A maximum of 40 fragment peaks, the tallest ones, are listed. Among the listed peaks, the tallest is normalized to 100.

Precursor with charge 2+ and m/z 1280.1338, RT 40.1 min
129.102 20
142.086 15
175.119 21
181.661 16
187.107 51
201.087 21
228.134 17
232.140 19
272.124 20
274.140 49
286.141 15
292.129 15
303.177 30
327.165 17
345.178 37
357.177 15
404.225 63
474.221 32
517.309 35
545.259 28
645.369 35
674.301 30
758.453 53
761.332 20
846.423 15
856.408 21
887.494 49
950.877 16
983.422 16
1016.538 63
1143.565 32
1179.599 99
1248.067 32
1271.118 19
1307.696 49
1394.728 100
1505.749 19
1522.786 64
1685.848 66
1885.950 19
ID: SK[+58.0055]AEAESLYQSKYEELQITAGR
Confidence: moderate
Lower-ranked matches: none close
Identified fragments:
129.102 20 ?
142.086 15 ?
175.119 21 y1
181.661 16 ?
187.107 51 ?
201.087 21 int AE
228.134 17 ?
232.140 19 y2
272.124 20 int AEA
274.140 49 b2
286.141 15 ?
292.129 15 int YQ
303.177 30 y3
327.165 17 b3-18
345.178 37 b3
357.177 15 ?
404.225 63 y4
474.221 32 b4
517.309 35 y5
545.259 28 b5
645.369 35 y6
674.301 30 b6
758.453 53 y7
761.332 20 b7
846.423 15 ?
856.408 21 b8-18
887.494 49 y8
950.877 16 ?
983.422 16 ?
1016.538 63 y9
1143.565 32 y20^2+
1179.599 99 y10
1248.067 32 ?
1271.118 19 p-18^2+
1307.696 49 y11
1394.728 100 y12
1505.749 19 y13-17
1522.786 64 y13
1685.848 66 y14
1885.950 19 y16

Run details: The sample analysed here came from Mus musculus. Sample details: material: keratinocytes; genotype: Cre-inducible TurboID-MAP3K1 transgenic. Digest: trypsin. The peptide ions were fragmented by HCD; the mass spectrometer was Orbitrap Eclipse.